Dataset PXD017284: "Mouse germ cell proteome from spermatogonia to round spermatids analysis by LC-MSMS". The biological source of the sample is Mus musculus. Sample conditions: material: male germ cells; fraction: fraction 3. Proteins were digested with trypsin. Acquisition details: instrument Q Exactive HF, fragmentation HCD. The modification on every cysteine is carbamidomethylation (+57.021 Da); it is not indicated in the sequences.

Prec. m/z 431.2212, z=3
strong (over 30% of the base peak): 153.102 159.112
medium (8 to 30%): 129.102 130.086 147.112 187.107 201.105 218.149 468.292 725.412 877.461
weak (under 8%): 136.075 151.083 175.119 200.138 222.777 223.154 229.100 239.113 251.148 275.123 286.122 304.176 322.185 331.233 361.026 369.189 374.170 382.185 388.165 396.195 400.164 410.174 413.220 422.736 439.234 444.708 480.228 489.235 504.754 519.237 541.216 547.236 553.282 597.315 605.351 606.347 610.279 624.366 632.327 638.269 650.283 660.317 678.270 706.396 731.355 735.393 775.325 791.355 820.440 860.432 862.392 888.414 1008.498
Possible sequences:
* SVPMGNTHHLAK (99%)
Modifications: none; Chemical formula: C55H90N18O16S; Monoisotopic mass: 1290.6503 Da; Precursor error: -6.6 ppm; Cleavages seen: 10 of 11; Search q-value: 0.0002; Protein: Importin-4 (Ipo4, Q8VI75); Taxon: Mus musculus; Precursor neutral mass: 1290.642 Da; Stretches of unproven order: S1-V2
Fragment ions:
* 159.112 = a2
* 201.105 = PM-CO internal
* 129.102 = y1-H2O
* 147.112 = y1
* 877.461 = y8
* 130.086 = y1-NH3
* 218.149 = y2
* 187.107 = b2
* 468.292 = y4
* 251.148 = HL internal
* 229.100 = PM internal
* 638.269 = PMGNTH internal
* 439.234 = y8^2
* 504.754 = y9^2
* 1008.498 = y9
* 369.189 = y10^3
* 331.233 = y3
* 553.282 = y10^2
* 605.351 = y5
* 223.154 = HL-CO internal
* 239.113 = TH internal
* 275.123 = HH internal
* 706.396 = y6
* 860.432 = y8-NH3
* 200.138 = y2-H2O
* 820.440 = y7
* 400.164 = PMGN internal
* 286.122 = PMG internal
* 322.185 = HLA internal
* 410.174 = GNTH internal